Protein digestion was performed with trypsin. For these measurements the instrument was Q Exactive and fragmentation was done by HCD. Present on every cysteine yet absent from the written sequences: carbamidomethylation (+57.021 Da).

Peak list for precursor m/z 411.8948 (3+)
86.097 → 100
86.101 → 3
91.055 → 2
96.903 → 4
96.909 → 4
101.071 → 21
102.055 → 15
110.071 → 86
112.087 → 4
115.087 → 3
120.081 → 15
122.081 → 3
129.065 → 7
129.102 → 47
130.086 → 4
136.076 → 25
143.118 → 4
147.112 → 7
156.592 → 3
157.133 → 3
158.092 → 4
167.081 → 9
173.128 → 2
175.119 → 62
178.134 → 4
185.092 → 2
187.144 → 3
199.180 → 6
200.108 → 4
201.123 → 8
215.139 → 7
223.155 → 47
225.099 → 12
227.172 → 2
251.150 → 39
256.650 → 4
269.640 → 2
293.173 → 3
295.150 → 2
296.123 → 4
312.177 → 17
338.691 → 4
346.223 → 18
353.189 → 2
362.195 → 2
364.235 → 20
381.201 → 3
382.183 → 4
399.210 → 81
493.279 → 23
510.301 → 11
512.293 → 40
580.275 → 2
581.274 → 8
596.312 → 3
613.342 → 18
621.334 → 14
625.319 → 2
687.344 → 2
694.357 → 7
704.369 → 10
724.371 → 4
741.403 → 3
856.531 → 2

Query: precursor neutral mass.
The calculation (m/z − 1.00728) × 3 returns 1232.663 Da.

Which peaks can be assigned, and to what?
175.119 y1; 312.177 y2; 156.592 y2²⁺; 399.210 y3; 200.108 y3²⁺; 512.293 y4; 256.650 y4²⁺; 613.342 y5; 741.403 y6; 251.150 b2; 364.235 b3; 493.279 b4; 621.334 b5; 158.092 y1-NH3; 295.150 y2-NH3; 381.201 y3-H2O; 382.183 y3-NH3; 596.312 y5-NH3; 724.371 y6-NH3; 362.195 y6-H2O²⁺; 346.223 b3-H2O; 704.369 b6-H2O; 223.155 a2; 173.128 internal LS-CO; 187.144 internal TL-CO; 201.123 internal LS; 215.139 internal TL; 225.099 internal SH; 86.097 immonium L/I; 101.071 immonium Q; 102.055 immonium E; 110.071 immonium H; 112.087 immonium R-NH3

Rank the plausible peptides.
HIIEQTLSHR (prob. 99%)

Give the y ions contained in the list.
y1, y2, y3, y4, y5 and y6.

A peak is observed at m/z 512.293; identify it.
That's y4 at m/z 512.293, in other words the last 4 residues (LSHR), charge 1+.